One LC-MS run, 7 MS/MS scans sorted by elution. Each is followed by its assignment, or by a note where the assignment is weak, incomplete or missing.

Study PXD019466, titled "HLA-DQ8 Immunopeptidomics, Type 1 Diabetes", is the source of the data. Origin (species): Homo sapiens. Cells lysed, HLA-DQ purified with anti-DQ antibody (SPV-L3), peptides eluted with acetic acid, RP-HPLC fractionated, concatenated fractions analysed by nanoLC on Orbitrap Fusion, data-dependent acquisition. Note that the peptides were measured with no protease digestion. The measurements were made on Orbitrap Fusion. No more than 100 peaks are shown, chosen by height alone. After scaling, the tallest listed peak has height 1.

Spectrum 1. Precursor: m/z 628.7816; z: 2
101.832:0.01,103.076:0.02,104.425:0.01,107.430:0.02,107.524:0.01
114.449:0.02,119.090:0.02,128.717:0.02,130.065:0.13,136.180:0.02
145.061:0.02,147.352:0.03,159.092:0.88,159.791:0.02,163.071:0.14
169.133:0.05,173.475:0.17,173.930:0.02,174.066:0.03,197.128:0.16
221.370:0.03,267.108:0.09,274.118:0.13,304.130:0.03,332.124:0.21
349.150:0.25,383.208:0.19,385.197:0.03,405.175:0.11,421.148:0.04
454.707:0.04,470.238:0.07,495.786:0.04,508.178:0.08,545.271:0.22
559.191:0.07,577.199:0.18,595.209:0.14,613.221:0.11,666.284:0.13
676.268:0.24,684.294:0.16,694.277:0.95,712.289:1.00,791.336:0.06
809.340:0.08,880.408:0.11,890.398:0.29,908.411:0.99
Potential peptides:
1. EHGDSSVPVWSG (near certain, 98%)
Monoisotopic mass: 1255.5469 Da
Assigned peaks: y2-H2O 145.061; imm(W) 159.092; y2 163.071; internal VP-CO 169.133; internal VP 197.128; b2 267.108; internal WS 274.118; y3 349.150; internal PVW 383.208; b8++ 405.175; b4-H2O 421.148; b9++ 454.707; internal PVWS 470.238; b5-H2O 508.178; y5 545.271; b6-H2O 595.209; b6 613.221; a7 684.294; b7-H2O 694.277; b7 712.289; b8-H2O 791.336; b8 809.340; a9 880.408; b9-H2O 890.398; b9 908.411

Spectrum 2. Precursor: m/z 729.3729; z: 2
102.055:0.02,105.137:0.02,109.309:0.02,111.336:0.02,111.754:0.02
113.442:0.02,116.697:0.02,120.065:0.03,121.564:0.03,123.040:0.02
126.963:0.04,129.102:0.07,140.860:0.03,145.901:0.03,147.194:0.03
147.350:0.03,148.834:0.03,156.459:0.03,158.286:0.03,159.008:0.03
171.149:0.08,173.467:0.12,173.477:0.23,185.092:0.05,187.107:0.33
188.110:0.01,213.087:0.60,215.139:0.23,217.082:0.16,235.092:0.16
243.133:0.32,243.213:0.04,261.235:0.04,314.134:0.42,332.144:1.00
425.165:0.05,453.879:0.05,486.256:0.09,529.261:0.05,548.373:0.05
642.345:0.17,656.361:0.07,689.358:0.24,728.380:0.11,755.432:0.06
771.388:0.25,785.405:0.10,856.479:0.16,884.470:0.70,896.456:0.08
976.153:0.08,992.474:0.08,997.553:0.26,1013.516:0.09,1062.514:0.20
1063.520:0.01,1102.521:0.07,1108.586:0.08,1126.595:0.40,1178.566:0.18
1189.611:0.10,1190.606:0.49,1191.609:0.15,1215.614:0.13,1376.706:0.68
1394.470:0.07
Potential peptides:
1. LEIDKEGVIEPDT (near certain, 99%)
Monoisotopic mass: 1456.7297 Da
Assigned peaks: y1-H2O 102.055; y1 120.065; internal PD-CO 185.092; internal PD 213.087; a2 215.139; y2-H2O 217.082; y2 235.092; b2 243.133; y3-H2O 314.134; y3 332.144; internal EIDK 486.256; b7 785.405; a8 856.479; b8 884.470; b9 997.553; y10 1102.521; b10-H2O 1108.586; b10 1126.595; y11 1215.614

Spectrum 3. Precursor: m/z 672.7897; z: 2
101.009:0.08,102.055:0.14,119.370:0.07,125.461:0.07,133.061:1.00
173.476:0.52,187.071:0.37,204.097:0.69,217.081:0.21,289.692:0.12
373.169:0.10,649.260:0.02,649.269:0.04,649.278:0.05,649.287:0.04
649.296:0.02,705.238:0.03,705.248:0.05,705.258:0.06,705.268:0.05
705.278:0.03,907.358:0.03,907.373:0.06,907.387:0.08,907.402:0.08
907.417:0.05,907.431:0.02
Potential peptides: unknown

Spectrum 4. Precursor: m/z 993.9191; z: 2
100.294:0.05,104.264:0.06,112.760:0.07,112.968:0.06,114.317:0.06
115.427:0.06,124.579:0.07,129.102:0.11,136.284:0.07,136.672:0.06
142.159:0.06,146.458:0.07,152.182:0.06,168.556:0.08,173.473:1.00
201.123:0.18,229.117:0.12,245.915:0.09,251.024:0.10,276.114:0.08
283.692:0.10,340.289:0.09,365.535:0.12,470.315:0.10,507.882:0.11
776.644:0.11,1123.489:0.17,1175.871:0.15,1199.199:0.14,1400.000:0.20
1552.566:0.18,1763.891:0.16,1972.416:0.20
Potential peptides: not identified

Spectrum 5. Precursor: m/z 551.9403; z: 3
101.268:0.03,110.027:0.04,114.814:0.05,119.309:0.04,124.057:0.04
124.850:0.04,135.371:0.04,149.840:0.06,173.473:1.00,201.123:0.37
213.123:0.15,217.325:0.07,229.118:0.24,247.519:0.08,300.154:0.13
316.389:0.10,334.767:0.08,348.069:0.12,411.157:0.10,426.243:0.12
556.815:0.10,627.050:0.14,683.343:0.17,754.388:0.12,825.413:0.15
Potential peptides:
1. DLAIEASEAAEQGRPP (very likely, 90%)
Monoisotopic mass: 1652.8006 Da
Organism: Homo sapiens
Assigned peaks: a2 201.123; y2 213.123; b2 229.118; b3 300.154; y4 426.243; y6 683.343; y7 754.388; y8 825.413

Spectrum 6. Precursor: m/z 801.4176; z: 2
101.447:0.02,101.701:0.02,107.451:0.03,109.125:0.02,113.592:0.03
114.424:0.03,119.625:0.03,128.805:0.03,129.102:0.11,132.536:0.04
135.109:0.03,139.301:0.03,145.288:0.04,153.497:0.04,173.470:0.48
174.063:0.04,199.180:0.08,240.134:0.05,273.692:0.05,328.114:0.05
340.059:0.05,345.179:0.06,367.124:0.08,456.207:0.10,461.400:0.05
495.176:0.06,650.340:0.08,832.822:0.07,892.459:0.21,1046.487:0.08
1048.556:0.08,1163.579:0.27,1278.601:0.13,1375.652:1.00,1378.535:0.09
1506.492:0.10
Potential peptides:
1. LLPDDGVELSTVEKS (very likely, 90%)
Monoisotopic mass: 1600.8196 Da
Organism: Homo sapiens
Assigned peaks: a2 199.180; internal PDD 328.114; y3-H2O 345.179; y6 650.340; y8 892.459; y10 1048.556; y11 1163.579; y12 1278.601; y13 1375.652

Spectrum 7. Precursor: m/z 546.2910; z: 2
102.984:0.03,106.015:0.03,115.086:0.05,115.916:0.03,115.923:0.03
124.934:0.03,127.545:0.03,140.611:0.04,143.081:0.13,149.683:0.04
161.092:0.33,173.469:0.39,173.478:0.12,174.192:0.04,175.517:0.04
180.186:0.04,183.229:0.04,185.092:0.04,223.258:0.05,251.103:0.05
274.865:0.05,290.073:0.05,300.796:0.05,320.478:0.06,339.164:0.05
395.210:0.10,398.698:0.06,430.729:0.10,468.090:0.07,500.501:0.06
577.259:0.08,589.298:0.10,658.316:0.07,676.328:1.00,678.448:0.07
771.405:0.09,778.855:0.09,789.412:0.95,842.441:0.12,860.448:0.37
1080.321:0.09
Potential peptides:
1. SPTAYGVIAAAA (near certain, 98%)
Monoisotopic mass: 1090.5659 Da
Organism: Homo sapiens
Assigned peaks: y2-H2O 143.081; y2 161.092; b2 185.092; b4-H2O 339.164; b6 577.259; internal PTAYGV 589.298; b7-H2O 658.316; b7 676.328; b8-H2O 771.405; b8 789.412; b9-H2O 842.441; b9 860.448